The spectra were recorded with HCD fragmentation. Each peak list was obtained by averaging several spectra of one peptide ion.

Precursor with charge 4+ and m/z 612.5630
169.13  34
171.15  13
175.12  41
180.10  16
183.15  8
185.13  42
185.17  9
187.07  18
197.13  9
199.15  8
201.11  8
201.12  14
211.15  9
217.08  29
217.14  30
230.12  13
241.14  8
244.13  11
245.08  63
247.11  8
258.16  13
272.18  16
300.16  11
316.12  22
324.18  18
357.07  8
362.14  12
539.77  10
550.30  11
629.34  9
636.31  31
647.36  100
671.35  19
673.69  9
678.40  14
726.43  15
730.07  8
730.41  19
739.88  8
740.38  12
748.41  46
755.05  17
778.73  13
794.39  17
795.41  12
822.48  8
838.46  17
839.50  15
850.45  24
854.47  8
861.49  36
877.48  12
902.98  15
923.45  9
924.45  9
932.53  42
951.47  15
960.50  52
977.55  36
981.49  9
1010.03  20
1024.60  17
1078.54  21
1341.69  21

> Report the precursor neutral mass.
Applying (m/z − 1.00728) × 4 yields 2446.223 Da.

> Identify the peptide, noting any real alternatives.
LADEVDESAKEAEKALTPFIDR (confidence 99%)

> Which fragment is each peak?
175.12 y1, 185.13 b2, 187.07 AD internal, 217.08 ES internal, 245.08 DE internal, 300.16 b3, 316.12 ADE internal, 324.18 y5 2+, 550.30 y4, 629.34 y5-H2O, 647.36 y5, 673.69 y18 3+, 748.41 y6, 755.05 y20 3+, 778.73 y21 3+, 838.46 y15 2+, 861.49 y7, 902.98 y16 2+, 932.53 y8, 960.50 y17 2+, 1010.03 y18 2+